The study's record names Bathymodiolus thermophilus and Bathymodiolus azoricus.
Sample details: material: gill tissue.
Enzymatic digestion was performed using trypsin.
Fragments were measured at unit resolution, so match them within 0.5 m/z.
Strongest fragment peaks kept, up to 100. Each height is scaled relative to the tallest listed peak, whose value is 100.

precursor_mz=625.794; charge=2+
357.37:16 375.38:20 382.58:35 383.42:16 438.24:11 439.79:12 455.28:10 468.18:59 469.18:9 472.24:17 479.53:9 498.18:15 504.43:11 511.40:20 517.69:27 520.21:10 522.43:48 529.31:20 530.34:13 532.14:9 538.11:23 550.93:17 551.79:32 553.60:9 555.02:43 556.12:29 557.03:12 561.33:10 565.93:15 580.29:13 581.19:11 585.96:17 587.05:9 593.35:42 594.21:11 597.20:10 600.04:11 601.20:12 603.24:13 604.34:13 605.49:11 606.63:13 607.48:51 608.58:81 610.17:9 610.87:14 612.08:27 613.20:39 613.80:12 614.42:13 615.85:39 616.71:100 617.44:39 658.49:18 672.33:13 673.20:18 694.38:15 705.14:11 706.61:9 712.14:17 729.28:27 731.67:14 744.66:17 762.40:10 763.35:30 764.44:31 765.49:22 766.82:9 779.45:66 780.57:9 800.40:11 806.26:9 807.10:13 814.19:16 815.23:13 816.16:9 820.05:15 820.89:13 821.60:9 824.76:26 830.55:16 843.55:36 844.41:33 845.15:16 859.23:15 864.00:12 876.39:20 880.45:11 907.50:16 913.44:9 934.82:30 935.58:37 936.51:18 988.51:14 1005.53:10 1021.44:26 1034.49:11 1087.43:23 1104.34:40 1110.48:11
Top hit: DNNQWAFEVK
Probability correct: 99%
Competing matches: none
PTMs: none
Theoretical neutral mass: 1249.5728 Da
Explained intensity: 21%
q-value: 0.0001
Peaks accounted for: y3 (375.38), b4 (472.24), y4 (522.43), y5 (593.35), y5 isotope (594.21), p-H2O^2+ (616.71), b6 (729.28), y6-NH3 (762.40), y6 (779.45), y6 isotope (780.57), b7 (876.39), y7 (907.50), y8 (1021.44), b9-NH3 (1087.43)